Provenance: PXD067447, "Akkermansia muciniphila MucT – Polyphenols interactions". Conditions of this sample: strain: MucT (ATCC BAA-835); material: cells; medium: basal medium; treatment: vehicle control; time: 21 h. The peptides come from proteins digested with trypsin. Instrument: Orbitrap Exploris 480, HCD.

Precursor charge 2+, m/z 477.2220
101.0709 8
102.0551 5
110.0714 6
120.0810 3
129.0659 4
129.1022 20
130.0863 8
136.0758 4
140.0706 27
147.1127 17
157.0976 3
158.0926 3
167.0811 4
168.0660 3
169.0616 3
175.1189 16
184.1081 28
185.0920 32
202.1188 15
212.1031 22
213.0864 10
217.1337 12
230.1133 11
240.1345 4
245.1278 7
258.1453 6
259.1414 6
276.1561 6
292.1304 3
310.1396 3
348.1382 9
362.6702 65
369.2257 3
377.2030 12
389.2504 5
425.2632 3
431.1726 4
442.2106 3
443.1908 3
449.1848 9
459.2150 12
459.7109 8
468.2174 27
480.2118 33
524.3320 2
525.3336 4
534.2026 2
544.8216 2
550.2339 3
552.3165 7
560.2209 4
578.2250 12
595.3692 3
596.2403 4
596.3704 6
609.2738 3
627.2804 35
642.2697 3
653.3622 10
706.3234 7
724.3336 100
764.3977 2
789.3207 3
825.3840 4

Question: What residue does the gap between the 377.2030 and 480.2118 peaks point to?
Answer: The gap equals 103.0088 and corresponds to cysteine (C), which has a residue mass of 103.0092.

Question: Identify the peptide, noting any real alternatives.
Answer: QTPFCTEK - fairly confident, 90%

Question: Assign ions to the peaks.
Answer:
y6	724.33
y6^2	362.67
y5	627.28
y4	480.21
precursor-18^2	468.22
b2-18	212.10
y1-18	129.10
y1	147.11
a2	202.12
internal-PF-28	217.13
y3	377.20
internal-PFCTE	578.23
b2	230.11
b2-17	213.09
internal-PFC	348.14
internal-TPFC	449.18
y1-17	130.09
a1	101.07
internal-PF	245.13
y6-18	706.32
y2	276.16
y2-18	258.15
imm(E)	102.06
b5-17	560.22
y7	825.38
b7-18	789.32
imm(F)	120.08
y5-18	609.27
b3-17	310.14

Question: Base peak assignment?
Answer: m/z 724.3336 = y6; the last 6 residues (PFCTEK), charge 1+.

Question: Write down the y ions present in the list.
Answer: y1, y2, y3, y4, y5, y6 and y7.

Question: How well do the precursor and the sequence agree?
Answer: Computed m/z 477.2235, giving -3.1 ppm error.

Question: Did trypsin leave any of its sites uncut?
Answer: Zero missed sites.